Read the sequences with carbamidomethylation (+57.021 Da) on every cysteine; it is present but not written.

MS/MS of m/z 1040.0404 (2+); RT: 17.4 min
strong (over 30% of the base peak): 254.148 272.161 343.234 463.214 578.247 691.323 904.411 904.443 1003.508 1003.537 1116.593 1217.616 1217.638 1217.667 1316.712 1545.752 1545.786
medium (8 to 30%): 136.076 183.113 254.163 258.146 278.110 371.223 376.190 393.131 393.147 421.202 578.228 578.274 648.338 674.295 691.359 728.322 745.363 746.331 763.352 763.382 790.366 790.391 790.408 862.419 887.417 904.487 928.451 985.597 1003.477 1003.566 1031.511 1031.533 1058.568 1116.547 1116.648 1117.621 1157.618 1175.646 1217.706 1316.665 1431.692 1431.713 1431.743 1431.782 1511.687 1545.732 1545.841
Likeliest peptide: LSAVYNDVTLVNVLDSNDK
Match confidence: very high
Elemental formula: C90H147N23O33
Calculated monoisotopic mass: 2078.0532 Da
Precursor mass error: +6.3 ppm
Neutral mass: 2078.066 Da
Residues whose order the peaks leave open: L1-A3, N17-K19
Fragment matches:
Imm-Y	136.076
b2-H2O	183.113
b3-H2O	254.148
SAV internal	258.146
b3	272.161
a4	343.234
b4	371.223
y3	376.190
y4	463.214
y5	578.247
b6	648.338
y6-NH3	674.295
y6	691.323
b7-H2O	745.363
b7-NH3	746.331
b7	763.352
y7	790.391
b8	862.419
y8-NH3	887.417
y8	904.443
y9	1003.508
precursor-NH3^2	1031.511
b10-H2O	1058.568
y10	1116.593
b11-H2O	1157.618
b11	1175.646
y11	1217.638
y12	1316.712
y13	1431.743
y14	1545.786

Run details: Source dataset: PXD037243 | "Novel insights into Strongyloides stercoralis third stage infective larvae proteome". Species of origin: Strongyloides stercoralis. Experimental condition: material: infective third-stage larvae (iL3); time: 3 days agar plate culture; extract: RapiGest SF in TEAB lysate, tryptic digest. The digest was prepared with trypsin. The spectra were recorded on TripleTOF 5600.